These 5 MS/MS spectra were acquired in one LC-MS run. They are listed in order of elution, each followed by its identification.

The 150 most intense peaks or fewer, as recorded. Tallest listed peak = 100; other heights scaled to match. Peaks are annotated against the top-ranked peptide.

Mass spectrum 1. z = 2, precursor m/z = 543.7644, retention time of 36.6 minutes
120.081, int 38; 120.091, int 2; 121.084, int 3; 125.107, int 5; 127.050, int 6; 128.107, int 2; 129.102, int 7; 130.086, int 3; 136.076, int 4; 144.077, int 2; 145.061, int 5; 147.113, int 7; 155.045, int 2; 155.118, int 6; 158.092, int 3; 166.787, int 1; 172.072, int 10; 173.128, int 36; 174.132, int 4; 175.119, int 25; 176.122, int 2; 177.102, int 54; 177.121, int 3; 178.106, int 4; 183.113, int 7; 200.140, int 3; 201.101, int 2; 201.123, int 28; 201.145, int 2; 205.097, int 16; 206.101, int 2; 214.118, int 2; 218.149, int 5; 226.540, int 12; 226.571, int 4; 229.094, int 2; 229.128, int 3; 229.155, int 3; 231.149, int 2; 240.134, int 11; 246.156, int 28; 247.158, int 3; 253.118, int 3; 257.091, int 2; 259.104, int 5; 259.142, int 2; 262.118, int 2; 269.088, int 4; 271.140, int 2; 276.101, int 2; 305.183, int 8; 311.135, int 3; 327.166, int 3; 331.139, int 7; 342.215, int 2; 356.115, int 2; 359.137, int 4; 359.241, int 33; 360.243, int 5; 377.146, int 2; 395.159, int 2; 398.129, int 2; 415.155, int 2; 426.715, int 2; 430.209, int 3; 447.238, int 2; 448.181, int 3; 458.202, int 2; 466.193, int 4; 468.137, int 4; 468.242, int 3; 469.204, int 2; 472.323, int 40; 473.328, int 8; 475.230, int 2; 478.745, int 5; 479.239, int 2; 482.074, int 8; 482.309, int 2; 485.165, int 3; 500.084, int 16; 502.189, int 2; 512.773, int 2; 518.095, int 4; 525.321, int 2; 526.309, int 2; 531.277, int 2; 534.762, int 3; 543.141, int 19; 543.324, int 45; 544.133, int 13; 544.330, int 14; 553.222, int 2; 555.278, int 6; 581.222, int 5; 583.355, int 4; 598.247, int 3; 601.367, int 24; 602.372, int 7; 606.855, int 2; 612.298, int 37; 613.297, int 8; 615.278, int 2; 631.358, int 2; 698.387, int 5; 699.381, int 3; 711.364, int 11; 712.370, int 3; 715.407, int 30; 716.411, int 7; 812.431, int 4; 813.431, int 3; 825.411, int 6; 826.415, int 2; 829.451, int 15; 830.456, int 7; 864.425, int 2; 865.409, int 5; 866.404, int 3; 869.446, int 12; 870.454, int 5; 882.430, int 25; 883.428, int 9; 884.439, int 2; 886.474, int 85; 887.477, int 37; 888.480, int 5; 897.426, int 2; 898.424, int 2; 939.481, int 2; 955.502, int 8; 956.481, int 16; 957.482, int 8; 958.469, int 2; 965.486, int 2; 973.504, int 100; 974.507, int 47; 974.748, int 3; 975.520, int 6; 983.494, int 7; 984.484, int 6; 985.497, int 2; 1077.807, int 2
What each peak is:
y_1: 147.11
y_2: 218.15
y_3: 305.18
y_4: 468.24
y_5: 555.28
y_6: 612.30
y_7: 711.36
y_8: 825.41
y_9: 882.43
b_2: 205.10
b_3: 262.12
b_5: 475.23
y_1-H2O: 129.10
y_1-NH3: 130.09
y_2-H2O: 200.14
y_2-NH3: 201.12
y_9-H2O: 864.43
y_9-NH3: 865.41
b_4-NH3: 359.14
b_5-NH3: 458.20
a_2: 177.10
a_5: 447.24
precursor-H2O++: 534.76
internal-GNV: 271.14
internal-GSYS: 395.16
imm F: 120.08
imm Y: 136.08
imm F isotope: 121.08
a_2 isotope: 178.11
b_2 isotope: 206.10
y_6 isotope: 613.30
y_7 isotope: 712.37
y_8 isotope: 826.42
y_9 isotope: 883.43
y_9 2nd isotope: 884.44
First choice: GFGNVGSYSAK [0.99]
Elemental formula: C48H71N13O16; Calculated mass: 1085.5142 Da; Precursor mass error: +0.1 ppm; Precursor neutral mass: 1085.514 Da; Termini: one end was not made by the enzyme

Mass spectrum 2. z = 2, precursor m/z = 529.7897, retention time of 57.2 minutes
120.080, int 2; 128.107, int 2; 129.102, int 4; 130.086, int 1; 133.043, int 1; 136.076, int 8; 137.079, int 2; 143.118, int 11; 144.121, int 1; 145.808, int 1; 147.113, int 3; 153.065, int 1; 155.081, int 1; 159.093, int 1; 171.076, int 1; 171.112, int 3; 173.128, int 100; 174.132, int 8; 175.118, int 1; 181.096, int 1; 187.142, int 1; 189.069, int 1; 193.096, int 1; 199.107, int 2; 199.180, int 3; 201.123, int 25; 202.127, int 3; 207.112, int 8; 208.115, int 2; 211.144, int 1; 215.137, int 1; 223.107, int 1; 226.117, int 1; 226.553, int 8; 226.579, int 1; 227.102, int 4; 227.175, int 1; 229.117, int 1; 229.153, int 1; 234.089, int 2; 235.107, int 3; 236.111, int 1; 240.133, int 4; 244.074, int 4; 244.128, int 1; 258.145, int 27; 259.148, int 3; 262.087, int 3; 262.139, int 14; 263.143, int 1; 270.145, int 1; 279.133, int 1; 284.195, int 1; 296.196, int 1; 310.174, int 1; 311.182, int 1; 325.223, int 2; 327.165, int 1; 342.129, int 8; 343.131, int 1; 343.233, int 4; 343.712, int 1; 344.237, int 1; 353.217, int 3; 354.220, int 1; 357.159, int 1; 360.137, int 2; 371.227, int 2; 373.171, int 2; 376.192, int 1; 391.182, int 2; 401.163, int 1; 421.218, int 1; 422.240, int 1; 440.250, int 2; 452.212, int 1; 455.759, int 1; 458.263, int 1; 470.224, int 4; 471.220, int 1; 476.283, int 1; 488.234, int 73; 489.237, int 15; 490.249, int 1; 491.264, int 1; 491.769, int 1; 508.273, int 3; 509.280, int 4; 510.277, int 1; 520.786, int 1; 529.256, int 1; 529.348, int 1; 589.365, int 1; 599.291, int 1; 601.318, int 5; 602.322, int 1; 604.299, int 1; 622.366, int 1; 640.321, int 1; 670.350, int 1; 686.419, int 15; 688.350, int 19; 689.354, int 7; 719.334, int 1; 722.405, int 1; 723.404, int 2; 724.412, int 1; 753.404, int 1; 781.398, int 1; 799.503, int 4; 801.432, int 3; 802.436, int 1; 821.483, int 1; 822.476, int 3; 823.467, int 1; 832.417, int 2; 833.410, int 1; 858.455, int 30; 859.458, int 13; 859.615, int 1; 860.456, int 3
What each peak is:
y_1: 147.11
y_2: 262.14
y_3: 391.18
y_4: 488.23
y_5: 601.32
y_6: 688.35
y_7: 801.43
y_8: 858.46
b_2: 201.12
b_3: 258.15
b_4: 371.23
b_5: 458.26
y_1-H2O: 129.10
y_1-NH3: 130.09
y_2-H2O: 244.13
y_3-H2O: 373.17
y_4-H2O: 470.22
y_8-NH3++: 421.22
b_3-H2O: 240.13
b_4-H2O: 353.22
b_5-H2O: 440.25
a_2: 173.13
a_4: 343.23
precursor-H2O++: 520.79
internal-LG-CO: 143.12
internal-LG: 171.11
internal-PE-CO: 199.11
internal-IP: 211.14
internal-PE: 227.10
internal-LGI: 284.20
internal-PED: 342.13
internal-LG-CO isotope: 144.12
a_2 isotope: 174.13
b_2 isotope: 202.13
b_3 isotope: 259.15
y_2 isotope: 263.14
internal-PED isotope: 343.13
a_4 isotope: 344.24
b_4-H2O isotope: 354.22
y_4 isotope: 489.24
y_5 isotope: 602.32
y_6 isotope: 689.35
y_7 isotope: 802.44
y_8 isotope: 859.46
y_8 2nd isotope: 860.46
First choice: SLGISIPEDK [0.99]
Elemental formula: C46H79N11O17; Calculated mass: 1057.5655 Da; Precursor mass error: -0.7 ppm; Precursor neutral mass: 1057.565 Da; Termini: one end was not made by the enzyme

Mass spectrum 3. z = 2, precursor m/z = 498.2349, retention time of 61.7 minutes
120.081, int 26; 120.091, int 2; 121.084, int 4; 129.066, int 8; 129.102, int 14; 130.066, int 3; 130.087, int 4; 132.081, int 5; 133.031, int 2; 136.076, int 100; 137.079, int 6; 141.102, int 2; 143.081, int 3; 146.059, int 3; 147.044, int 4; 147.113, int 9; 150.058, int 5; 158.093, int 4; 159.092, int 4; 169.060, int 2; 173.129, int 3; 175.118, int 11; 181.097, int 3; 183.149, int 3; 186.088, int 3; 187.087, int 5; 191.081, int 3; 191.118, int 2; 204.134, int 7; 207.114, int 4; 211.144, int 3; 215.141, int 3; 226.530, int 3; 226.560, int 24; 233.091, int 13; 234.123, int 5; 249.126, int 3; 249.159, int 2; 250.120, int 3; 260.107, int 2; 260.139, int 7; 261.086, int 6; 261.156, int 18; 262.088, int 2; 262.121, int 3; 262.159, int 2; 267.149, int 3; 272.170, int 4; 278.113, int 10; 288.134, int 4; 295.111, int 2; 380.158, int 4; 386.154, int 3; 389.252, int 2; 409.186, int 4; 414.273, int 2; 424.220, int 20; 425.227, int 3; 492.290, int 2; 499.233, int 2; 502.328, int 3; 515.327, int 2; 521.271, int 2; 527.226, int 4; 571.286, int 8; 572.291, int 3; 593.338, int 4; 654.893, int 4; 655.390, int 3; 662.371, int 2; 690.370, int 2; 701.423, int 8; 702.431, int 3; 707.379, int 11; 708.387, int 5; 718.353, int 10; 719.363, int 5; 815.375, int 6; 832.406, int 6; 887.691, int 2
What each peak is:
y_1: 147.11
y_2: 204.13
y_3: 261.16
y_4: 424.22
y_5: 571.29
y_6: 718.35
y_7: 832.41
b_2: 278.11
y_1-H2O: 129.10
y_1-NH3: 130.09
y_7-NH3: 815.38
b_2-H2O: 260.11
b_2-NH3: 261.09
a_2: 250.12
internal-NF-CO: 234.12
internal-NF: 262.12
internal-NFF: 409.19
imm F: 120.08
imm Y: 136.08
imm F isotope: 121.08
imm Y isotope: 137.08
b_2-NH3 isotope: 262.09
y_3 isotope: 262.16
y_5 isotope: 572.29
y_6 isotope: 719.36
First choice: YNFFYGGK [0.99]
Elemental formula: C50H62N10O12; Calculated mass: 994.4549 Da; Precursor mass error: +0.4 ppm; Precursor neutral mass: 994.455 Da; Termini: one end was not made by the enzyme

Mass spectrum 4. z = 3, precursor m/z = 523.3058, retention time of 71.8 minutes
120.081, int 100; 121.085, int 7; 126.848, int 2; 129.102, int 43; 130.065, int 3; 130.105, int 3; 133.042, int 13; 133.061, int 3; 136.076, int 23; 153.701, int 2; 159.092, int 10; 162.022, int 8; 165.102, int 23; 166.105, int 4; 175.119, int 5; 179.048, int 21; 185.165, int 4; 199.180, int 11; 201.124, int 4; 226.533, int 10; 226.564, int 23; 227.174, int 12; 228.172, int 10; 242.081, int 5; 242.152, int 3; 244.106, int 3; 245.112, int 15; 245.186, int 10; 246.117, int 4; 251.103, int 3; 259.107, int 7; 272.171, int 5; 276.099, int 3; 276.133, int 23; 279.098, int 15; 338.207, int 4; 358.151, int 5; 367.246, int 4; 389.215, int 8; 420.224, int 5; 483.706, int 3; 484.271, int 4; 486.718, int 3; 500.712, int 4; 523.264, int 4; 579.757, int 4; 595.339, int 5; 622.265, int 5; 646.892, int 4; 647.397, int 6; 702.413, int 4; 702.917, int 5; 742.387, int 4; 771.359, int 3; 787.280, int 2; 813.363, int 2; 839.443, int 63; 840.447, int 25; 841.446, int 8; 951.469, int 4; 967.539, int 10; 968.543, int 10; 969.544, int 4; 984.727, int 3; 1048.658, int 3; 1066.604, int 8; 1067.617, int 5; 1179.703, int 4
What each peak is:
y_2: 245.11
y_6: 742.39
y_7: 839.44
y_7++: 420.22
y_8: 967.54
y_8++: 484.27
y_9: 1066.60
y_11++: 646.89
b_2: 276.13
b_3: 389.22
b_2-NH3: 259.11
b_12-NH3++: 702.41
internal-LL-CO: 199.18
internal-LL: 227.17
internal-VK: 228.17
internal-PLR: 367.25
internal-PLRPM: 595.34
imm F: 120.08
imm F isotope: 121.09
y_2 isotope: 246.12
y_11++ isotope: 647.40
b_12-NH3++ isotope: 702.92
y_7 isotope: 840.45
y_7 2nd isotope: 841.45
y_8 isotope: 968.54
y_8 2nd isotope: 969.54
First choice: FQLLVKPLRPMPE [0.99]
Elemental formula: C74H122N18O17S; Calculated mass: 1566.8956 Da; Precursor mass error: -0.0 ppm; Precursor neutral mass: 1566.896 Da; Termini: one end was not made by the enzyme

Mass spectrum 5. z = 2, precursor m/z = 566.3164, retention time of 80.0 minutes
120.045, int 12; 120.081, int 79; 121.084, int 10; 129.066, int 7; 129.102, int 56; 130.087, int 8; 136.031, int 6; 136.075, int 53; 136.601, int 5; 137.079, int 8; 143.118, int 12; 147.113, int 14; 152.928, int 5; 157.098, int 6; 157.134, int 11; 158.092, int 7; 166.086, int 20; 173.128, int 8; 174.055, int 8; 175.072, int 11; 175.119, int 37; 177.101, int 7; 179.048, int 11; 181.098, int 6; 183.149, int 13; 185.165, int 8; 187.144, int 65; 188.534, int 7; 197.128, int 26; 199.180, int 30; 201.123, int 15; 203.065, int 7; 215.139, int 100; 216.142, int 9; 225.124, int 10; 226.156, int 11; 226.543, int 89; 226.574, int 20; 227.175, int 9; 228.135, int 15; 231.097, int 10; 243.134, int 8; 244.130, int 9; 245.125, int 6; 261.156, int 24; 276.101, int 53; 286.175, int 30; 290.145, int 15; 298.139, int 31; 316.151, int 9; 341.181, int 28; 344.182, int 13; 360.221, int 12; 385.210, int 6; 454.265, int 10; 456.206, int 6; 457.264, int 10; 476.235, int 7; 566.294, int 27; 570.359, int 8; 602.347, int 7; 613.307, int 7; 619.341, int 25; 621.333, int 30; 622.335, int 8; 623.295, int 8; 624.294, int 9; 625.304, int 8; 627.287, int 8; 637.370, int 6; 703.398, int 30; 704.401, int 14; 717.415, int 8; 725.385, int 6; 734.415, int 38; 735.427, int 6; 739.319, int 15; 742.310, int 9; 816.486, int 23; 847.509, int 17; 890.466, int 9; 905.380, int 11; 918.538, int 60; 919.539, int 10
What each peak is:
y_1: 147.11
y_2: 261.16
y_3: 360.22
y_5: 602.35
y_6: 703.40
y_7: 816.49
b_2: 203.07
b_3: 316.15
y_1-H2O: 129.10
y_1-NH3: 130.09
y_2-NH3: 244.13
b_3-H2O: 298.14
a_2: 175.07
y_6 isotope: 704.40
First choice: DSLITELVNK [0.90]
Elemental formula: C49H86N12O18; Calculated mass: 1130.6183 Da; Precursor mass error: -0.1 ppm; Precursor neutral mass: 1130.618 Da; Termini: one end was not made by the enzyme

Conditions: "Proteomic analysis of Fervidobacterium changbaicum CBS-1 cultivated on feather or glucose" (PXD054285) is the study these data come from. Source organism: Fervidobacterium changbaicum. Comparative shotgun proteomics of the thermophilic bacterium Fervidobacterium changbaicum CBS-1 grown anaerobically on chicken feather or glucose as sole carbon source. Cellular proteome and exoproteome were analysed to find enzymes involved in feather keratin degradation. Experimental condition: strain: CBS-1; genome: CP026721. enzyme=trypsin. The measurements were made on Orbitrap Exploris 480.